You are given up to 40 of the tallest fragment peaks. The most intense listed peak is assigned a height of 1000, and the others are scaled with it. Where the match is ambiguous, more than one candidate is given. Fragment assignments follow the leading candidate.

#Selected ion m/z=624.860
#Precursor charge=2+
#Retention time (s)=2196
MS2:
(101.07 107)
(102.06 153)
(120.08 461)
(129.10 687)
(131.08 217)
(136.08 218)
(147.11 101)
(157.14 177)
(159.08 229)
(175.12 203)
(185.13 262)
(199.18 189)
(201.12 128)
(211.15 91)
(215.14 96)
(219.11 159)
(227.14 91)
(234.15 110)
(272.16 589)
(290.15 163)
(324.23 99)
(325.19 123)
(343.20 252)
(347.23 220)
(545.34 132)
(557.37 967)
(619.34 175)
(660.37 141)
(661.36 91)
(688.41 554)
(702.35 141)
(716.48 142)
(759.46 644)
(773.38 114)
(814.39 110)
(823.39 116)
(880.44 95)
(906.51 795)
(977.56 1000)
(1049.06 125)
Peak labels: y1 = 147.11, y2 = 234.15, y3 = 347.23, y5 = 557.37, y6 = 688.41, y7 = 759.46, y8 = 906.51, y9 = 977.56, b2 = 159.08, b3 = 272.16, b4 = 343.20, y1-18 = 129.10, b4-18 = 325.19, a2 = 131.08, internal AI-28 = 157.14, internal AI = 185.13, internal LS = 201.12, internal PL = 211.15, internal AF = 219.11, internal AFA = 290.15, internal PLL = 324.23, imm(F) = 120.08
Plausible peptides:
1) SAIAFAMPLLSK | very strong, 99%
PTMs: none
Explained intensity: 77%
Bond coverage: 9 of 11
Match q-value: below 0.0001
Protein match: Hexuronate transporter (DEACI_1743, A0A8S0WHB7)
Residues: 29-40
Neutral mass: 1247.705 Da
Order not shown by the fragments: S1-A2, P8-L9

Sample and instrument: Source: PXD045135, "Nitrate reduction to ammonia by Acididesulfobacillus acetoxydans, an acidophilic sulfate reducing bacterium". Sample species: Acididesulfobacillus acetoxydans. Sample conditions: strain: DSM 29876; material: cells; medium: anoxic basal medium with glycerol and yeast extract; time: mid-exponential phase; treatment: nitrate as electron acceptor (20 mM nitrate). Digestion was done with trypsin. Spectra were recorded on Orbitrap Exploris 480 using HCD fragmentation.